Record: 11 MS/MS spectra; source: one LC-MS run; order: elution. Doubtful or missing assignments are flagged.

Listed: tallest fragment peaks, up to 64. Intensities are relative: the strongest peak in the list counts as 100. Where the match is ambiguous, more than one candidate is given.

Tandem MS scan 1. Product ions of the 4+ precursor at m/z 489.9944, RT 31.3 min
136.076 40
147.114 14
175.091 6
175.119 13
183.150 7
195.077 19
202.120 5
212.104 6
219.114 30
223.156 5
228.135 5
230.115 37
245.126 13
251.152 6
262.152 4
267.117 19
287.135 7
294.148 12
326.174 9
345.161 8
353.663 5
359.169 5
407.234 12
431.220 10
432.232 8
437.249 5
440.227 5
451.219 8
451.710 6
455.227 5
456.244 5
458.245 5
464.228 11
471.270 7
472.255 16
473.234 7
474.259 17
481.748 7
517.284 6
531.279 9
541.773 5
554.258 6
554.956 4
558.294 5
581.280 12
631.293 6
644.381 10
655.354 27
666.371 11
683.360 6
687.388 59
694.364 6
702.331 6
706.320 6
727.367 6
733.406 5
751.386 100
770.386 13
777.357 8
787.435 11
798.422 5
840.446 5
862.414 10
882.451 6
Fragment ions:
* 147.114 = y1+
* 474.259 = y4+
* 787.435 = y7+
* 558.294 = y10++
* 683.360 = y12++
* 531.279 = y14+++
* 554.956 = y15+++
* 456.244 = y4-H2O+
* 267.117 = a2+
* 136.076 = immonium Y
Interpretation: YMAPEHLNDVNAKPTEK, 80%

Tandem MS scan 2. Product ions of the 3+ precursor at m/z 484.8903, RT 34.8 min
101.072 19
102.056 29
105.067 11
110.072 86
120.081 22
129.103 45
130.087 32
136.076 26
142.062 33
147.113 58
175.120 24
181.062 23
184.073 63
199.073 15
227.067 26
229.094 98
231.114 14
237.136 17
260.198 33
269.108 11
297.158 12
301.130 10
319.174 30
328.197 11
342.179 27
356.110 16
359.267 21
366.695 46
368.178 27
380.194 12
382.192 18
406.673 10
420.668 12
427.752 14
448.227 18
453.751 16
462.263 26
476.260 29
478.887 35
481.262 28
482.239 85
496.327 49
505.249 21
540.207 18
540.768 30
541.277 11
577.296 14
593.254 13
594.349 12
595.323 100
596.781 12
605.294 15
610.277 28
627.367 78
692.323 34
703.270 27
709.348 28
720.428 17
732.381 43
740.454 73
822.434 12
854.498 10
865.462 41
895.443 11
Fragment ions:
* 175.120 = y1+
* 319.174 = y3+
* 482.239 = y4+
* 595.323 = y5+
* 732.381 = y6+
* 366.695 = y6++
* 895.443 = y7+
* 448.227 = y7++
* 505.249 = y8++
* 540.768 = y9++
* 605.294 = y10++
* 596.781 = y10-NH3++
* 227.067 = b2-NH3+
* 356.110 = b3-NH3+
* 540.207 = b5-H2O+
* 703.270 = b6-H2O+
* 420.668 = b7-H2O++
* 101.072 = a1+
* 478.887 = parent-H2O+++
* 102.056 = immonium E
* 110.072 = immonium H
* 136.076 = immonium Y
Interpretation: QDEANYHLYGSR, 99%
Theoretical neutral mass: 1451.6430 Da
Precursor mass error: +4.2 ppm
Intensity explained: 39%
Taxon: Homo sapiens
Residues the ladder does not order: Q1-D2, G10-S11

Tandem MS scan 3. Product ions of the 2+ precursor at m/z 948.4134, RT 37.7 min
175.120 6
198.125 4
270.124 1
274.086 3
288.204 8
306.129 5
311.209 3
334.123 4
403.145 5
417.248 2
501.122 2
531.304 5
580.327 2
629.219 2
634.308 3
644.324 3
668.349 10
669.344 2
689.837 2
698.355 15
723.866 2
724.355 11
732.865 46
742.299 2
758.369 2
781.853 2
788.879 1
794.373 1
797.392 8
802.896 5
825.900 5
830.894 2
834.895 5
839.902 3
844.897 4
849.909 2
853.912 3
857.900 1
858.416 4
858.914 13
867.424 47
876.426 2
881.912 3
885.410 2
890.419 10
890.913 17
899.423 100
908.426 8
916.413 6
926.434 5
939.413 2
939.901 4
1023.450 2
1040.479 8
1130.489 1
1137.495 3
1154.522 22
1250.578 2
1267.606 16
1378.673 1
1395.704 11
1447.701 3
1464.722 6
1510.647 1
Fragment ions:
* 175.120 = y1+
* 288.204 = y2+
* 417.248 = y3+
* 668.349 = y5+
* 797.392 = y6+
* 926.434 = y7+
* 1040.479 = y8+
* 1154.522 = y9+
* 1267.606 = y10+
* 634.308 = y10++
* 1395.704 = y11+
* 698.355 = y11++
* 781.853 = y12++
* 334.123 = b2+
* 501.122 = b3+
* 629.219 = b4+
* 742.299 = b5+
* 908.426 = y7-H2O+
* 1023.450 = y8-NH3+
* 1137.495 = y9-NH3+
* 1250.578 = y10-NH3+
* 1378.673 = y11-NH3+
* 689.837 = y11-NH3++
* 1464.722 = y12-H3PO4+
* 732.865 = y12-H3PO4++
* 825.900 = y13-H3PO4++
* 270.124 = b2-CH4SO+
* 403.145 = b3-H3PO4+
* 644.324 = b5-H3PO4+
* 758.369 = b6-H3PO4+
* 1130.489 = b9-H3PO4+
* 1510.647 = b12-H3PO4+
* 306.129 = a2+
* 899.423 = parent-H3PO4++
* 916.413 = parent-CH4SO++
* 939.413 = parent-H2O++
* 939.901 = parent-NH3++
Interpretation: M(ox)WS(ph)KLNNEEHNELR, 90% / MW(ox)S(ph)KLNNEEHNELR, 10%
Localization is not certain.
Theoretical neutral mass: 1894.8033 Da
Precursor mass error: +4.7 ppm
Intensity explained: 67%
Taxon: Homo sapiens
Residues the ladder does not order: M1-W2, H10-N11

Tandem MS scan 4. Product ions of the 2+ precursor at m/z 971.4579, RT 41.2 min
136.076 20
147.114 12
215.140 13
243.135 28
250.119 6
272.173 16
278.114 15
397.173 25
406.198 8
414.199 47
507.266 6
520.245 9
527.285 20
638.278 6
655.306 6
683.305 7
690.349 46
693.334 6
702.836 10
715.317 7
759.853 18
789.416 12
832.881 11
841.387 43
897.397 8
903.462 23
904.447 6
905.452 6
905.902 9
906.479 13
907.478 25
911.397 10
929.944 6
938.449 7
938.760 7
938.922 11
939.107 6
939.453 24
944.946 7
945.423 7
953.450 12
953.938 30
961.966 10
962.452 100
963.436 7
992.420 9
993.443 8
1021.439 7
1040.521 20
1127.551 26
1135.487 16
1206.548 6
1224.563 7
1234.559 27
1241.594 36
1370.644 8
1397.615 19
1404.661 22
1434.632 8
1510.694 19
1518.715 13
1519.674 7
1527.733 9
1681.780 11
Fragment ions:
* 1434.632 = y13+
* 507.266 = b5+
* 693.334 = b7+
* 841.387 = y16-H2O++
* 905.902 = y17-NH3++
* 963.436 = b9-NH3+
* 962.452 = parent-NH3++
Interpretation: LQAGHGEWTDDM(ox)APALGR as its M+1 isotope, 25%

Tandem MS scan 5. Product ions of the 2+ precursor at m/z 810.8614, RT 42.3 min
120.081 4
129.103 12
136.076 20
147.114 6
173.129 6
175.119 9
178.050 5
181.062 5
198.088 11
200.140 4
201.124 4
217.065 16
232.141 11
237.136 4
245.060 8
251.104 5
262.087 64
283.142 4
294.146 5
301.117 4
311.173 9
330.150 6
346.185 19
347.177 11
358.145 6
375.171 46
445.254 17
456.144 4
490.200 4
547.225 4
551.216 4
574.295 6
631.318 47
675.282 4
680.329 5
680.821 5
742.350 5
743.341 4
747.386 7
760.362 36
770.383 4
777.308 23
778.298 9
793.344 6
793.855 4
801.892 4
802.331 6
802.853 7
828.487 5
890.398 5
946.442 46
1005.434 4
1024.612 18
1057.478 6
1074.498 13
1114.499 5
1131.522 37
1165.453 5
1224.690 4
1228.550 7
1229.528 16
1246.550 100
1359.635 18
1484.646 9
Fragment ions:
* 175.119 = y1+
* 232.141 = y2+
* 346.185 = y3+
* 445.254 = y4+
* 574.295 = y5+
* 631.318 = y6+
* 760.362 = y7+
* 946.442 = y8+
* 1074.498 = y9+
* 1131.522 = y10+
* 1246.550 = y11+
* 1359.635 = y12+
* 262.087 = b2+
* 375.171 = b3+
* 490.200 = b4+
* 547.225 = b5+
* 675.282 = b6+
* 742.350 = y7-H2O+
* 743.341 = y7-NH3+
* 1057.478 = y9-NH3+
* 1114.499 = y10-NH3+
* 1228.550 = y11-H2O+
* 1229.528 = y11-NH3+
* 198.088 = b2-CH4SO+
* 245.060 = b2-NH3+
* 311.173 = b3-CH4SO+
* 358.145 = b3-NH3+
* 347.177 = a3+
* 301.117 = internal N(deam)GQ
Interpretation: M(ox)NIN(deam)GQWEGEVNGR, 99%
Theoretical neutral mass: 1619.6998 Da
Precursor mass error: +5.2 ppm
Intensity explained: 70%
Taxon: Homo sapiens
Residues the ladder does not order: M1-N2

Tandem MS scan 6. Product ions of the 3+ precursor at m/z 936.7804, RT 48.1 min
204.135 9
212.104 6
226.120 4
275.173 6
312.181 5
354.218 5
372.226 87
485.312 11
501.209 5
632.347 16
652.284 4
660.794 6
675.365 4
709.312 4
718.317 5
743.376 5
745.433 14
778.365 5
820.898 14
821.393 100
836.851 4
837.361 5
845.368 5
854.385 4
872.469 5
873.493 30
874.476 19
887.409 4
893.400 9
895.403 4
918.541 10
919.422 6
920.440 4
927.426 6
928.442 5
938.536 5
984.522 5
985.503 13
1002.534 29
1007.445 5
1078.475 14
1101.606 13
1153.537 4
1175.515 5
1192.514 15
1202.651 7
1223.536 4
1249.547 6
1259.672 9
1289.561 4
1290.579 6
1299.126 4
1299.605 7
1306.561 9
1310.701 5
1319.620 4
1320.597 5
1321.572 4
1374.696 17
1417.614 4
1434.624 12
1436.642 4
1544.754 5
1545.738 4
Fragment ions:
* 204.135 = y2+
* 275.173 = y3+
* 372.226 = y4+
* 485.312 = y5+
* 632.347 = y6+
* 745.433 = y7+
* 874.476 = y8+
* 1002.534 = y9+
* 1101.606 = y10+
* 1202.651 = y11+
* 1259.672 = y12+
* 1374.696 = y13+
* 1299.126 = y25++
* 212.104 = b3+
* 778.365 = b8+
* 893.400 = b9+
* 1007.445 = b10+
* 1078.475 = b11+
* 1192.514 = b12+
* 1249.547 = b13+
* 1306.561 = b14+
* 1434.624 = b15+
* 354.218 = y4-H2O+
* 938.536 = y9-CH4SO+
* 984.522 = y9-H2O+
* 985.503 = y9-NH3+
* 1310.701 = y13-CH4SO+
* 743.376 = y14-NH3++
* 845.368 = b18-H2O++
* 226.120 = internal PAG
Interpretation: GGPPGQFHDNANGGQN(deam)GTVQEIM(ox)IPAGK, 95%
Theoretical neutral mass: 2807.2933 Da
Precursor mass error: +9.3 ppm
Intensity explained: 56%
Taxon: Homo sapiens
Residues the ladder does not order: G1-P3, P4-H8, G27-K28

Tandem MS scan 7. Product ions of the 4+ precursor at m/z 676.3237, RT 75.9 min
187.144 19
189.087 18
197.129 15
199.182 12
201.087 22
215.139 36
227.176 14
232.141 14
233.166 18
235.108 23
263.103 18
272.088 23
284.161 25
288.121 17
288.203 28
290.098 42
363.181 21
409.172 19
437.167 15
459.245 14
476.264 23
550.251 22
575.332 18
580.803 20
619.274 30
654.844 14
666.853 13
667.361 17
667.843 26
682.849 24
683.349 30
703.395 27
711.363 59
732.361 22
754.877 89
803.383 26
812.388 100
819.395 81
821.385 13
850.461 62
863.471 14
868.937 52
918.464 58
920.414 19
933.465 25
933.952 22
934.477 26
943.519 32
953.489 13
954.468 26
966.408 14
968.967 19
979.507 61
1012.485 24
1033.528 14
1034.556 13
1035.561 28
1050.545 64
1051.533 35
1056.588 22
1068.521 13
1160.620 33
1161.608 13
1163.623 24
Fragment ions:
* 459.245 = y3+
* 619.274 = y4+
* 732.361 = y5+
* 819.395 = y6+
* 918.464 = y7+
* 580.803 = y9++
* 682.849 = y11++
* 711.363 = y12++
* 754.877 = y13++
* 812.388 = y14++
* 868.937 = y15++
* 933.465 = y16++
* 968.967 = y17++
* 1012.485 = y18++
* 290.098 = b3+
* 437.167 = b4+
* 550.251 = b5+
* 966.408 = b9+
* 803.383 = y14-H2O++
* 272.088 = b3-H2O+
* 409.172 = a4+
* 201.087 = internal AE
* 235.108 = internal DF-CO
* 263.103 = internal DF
* 288.121 = internal ESA
* 683.349 = y11++ 13C
Interpretation: SSDFLESAELDSGGFGK(cam)VSLC(cam)FHR, 75%

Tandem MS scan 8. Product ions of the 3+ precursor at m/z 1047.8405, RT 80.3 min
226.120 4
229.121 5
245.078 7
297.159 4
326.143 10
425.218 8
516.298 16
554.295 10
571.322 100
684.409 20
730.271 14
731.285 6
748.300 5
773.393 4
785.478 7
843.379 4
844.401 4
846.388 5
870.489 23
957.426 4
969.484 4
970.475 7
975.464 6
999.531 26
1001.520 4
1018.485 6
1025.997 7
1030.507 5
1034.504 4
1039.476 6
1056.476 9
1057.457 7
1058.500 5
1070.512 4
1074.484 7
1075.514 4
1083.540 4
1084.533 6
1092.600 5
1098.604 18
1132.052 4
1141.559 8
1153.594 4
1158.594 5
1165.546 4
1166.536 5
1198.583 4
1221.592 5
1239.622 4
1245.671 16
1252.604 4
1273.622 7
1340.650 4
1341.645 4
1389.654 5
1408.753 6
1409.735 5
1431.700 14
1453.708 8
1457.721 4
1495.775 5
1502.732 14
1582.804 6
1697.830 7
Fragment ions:
* 571.322 = y5+
* 684.409 = y6+
* 870.489 = y7+
* 999.531 = y8+
* 1098.604 = y9+
* 1245.671 = y10+
* 1408.753 = y11+
* 1495.775 = y12+
* 1582.804 = y13+
* 1697.830 = y14+
* 970.475 = y16++
* 229.121 = b2+
* 1074.484 = b9+
* 554.295 = y5-NH3+
* 1025.997 = y17-NH3++
* 730.271 = b6-H2O+
* 1056.476 = b9-H2O+
* 1057.457 = b9-NH3+
* 245.078 = internal DE
* 425.218 = internal PNNV
Interpretation: EVDEQM(ox)LNVQNKN(deam)SSYFVEWIPNNVK, 85% / EVDEQM(ox)LNVQN(deam)KNSSYFVEWIPNNVK, 10%
Localization is not certain.
Theoretical neutral mass: 3140.4761 Da
Precursor mass error: +7.5 ppm
Intensity explained: 55%
Residues the ladder does not order: E1-V2, D3-V9, N11-K12, P22-K26

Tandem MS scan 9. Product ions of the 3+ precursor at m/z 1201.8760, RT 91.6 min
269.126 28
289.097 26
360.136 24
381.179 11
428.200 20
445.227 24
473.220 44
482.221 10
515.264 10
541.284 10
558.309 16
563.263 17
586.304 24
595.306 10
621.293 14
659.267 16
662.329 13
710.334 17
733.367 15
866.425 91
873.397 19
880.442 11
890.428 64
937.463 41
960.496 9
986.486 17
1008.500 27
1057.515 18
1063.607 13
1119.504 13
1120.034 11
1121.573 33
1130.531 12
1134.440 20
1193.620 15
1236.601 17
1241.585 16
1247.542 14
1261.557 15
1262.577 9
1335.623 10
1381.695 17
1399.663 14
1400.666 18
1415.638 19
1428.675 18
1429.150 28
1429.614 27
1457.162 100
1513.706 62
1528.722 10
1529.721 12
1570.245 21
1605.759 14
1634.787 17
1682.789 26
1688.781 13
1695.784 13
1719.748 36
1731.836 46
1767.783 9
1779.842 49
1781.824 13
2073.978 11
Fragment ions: none made
Interpretation: no reliable match

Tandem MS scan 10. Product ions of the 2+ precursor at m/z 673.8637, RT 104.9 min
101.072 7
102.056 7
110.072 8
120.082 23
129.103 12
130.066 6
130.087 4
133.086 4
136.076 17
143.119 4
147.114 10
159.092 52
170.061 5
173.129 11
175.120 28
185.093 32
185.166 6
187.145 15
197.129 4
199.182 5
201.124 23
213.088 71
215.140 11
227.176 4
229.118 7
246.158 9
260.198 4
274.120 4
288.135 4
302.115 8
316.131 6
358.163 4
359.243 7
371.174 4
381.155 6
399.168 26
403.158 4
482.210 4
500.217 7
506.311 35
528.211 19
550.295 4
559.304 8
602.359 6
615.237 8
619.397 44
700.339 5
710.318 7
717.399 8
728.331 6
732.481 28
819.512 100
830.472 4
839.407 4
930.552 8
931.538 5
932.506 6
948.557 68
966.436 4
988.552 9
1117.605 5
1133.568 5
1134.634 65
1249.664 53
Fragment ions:
* 175.120 = y1+
* 246.158 = y2+
* 359.243 = y3+
* 506.311 = y4+
* 619.397 = y5+
* 732.481 = y6+
* 819.512 = y7+
* 948.557 = y8+
* 1134.634 = y9+
* 1249.664 = y10+
* 213.088 = b2+
* 399.168 = b3+
* 528.211 = b4+
* 728.331 = b6+
* 930.552 = y8-H2O+
* 931.538 = y8-NH3+
* 1117.605 = y9-NH3+
* 559.304 = y9-NH3++
* 381.155 = b3-H2O+
* 710.318 = b6-H2O+
* 185.093 = a2+
* 371.174 = a3+
* 500.217 = a4+
* 700.339 = a6+
* 173.129 = internal SL-CO
* 199.182 = internal LI-CO
* 201.124 = internal SL
* 227.176 = internal LI
* 274.120 = internal DW-CO
* 288.135 = internal WE-CO
* 302.115 = internal DW
* 316.131 = internal WE
* 102.056 = immonium E
* 120.082 = immonium F
* 159.092 = immonium W
Interpretation: PDWESLIFLAR, 99%
Theoretical neutral mass: 1345.7030 Da
Precursor mass error: +7.3 ppm
Intensity explained: 80%
Taxon: Homo sapiens
Residues the ladder does not order: none

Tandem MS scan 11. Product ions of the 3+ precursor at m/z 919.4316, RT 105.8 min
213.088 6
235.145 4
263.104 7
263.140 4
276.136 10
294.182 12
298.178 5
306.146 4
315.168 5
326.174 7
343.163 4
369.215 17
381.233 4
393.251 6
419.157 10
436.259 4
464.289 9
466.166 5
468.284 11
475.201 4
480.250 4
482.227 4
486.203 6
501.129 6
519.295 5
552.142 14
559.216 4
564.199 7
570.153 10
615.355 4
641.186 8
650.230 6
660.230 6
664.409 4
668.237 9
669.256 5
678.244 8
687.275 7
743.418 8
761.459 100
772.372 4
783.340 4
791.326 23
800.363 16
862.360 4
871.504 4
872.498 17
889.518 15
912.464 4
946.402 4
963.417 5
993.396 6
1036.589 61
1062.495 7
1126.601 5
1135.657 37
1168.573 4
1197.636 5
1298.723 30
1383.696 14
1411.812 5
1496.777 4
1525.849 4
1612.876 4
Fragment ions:
* 294.182 = y2+
* 393.251 = y3+
* 464.289 = y4+
* 664.409 = y6+
* 761.459 = y7+
* 381.233 = y7++
* 889.518 = y8+
* 1036.589 = y9+
* 1135.657 = y10+
* 1298.723 = y11+
* 1411.812 = y12+
* 1525.849 = y13+
* 1612.876 = y14+
* 263.104 = b2+
* 501.129 = b4+
* 871.504 = y8-H2O+
* 872.498 = y8-NH3+
* 436.259 = y8-H2O++
* 570.153 = b5-H2O+
* 641.186 = b6-H2O+
* 213.088 = internal PD
* 235.145 = internal YV-CO
* 263.140 = internal YV
* 276.136 = internal FQ
* 298.178 = internal PSL
* 315.168 = internal SNL
* 326.174 = internal PDI
* 343.163 = internal SSAP
* 369.215 = internal PSLA
* 468.284 = internal PSLAV
* 475.201 = internal IC(cam)SN
* 486.203 = internal PDIC(cam)
* 615.355 = internal PSLAVF
* 687.275 = internal PDIC(cam)SN
Interpretation: FDC(triox)SSAPDIC(cam)SNLYVFQPSLAVFK, 85%
Theoretical neutral mass: 2755.2510 Da
Precursor mass error: +8.0 ppm
Intensity explained: 68%
Taxon: Homo sapiens
Residues the ladder does not order: F1-D2, C3-S4, S5-C10, S19-L20, F23-K24

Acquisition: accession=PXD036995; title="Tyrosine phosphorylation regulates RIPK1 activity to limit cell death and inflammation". Species sampled: Homo sapiens. The study asks how tyrosine phosphorylation of RIPK1 regulates TNF-induced cell death and inflammation. For the proteomics part, Flag-tagged human RIPK1 was overexpressed in HEK293T cells and immunoprecipitated to identify associated proteins, including candidate kinases, by LC-MS/MS of excised gel bands. Recorded for this sample: strain: HEK293T; material: cells; genotype: overexpression of Flag-tagged human RIPK1; treatment: anti-Flag pull-down of Flag-RIPK1; extract: anti-Flag immunoprecipitate, in-gel tryptic digest. Protease: trypsin. Instrument: Orbitrap Fusion; fragmentation: HCD.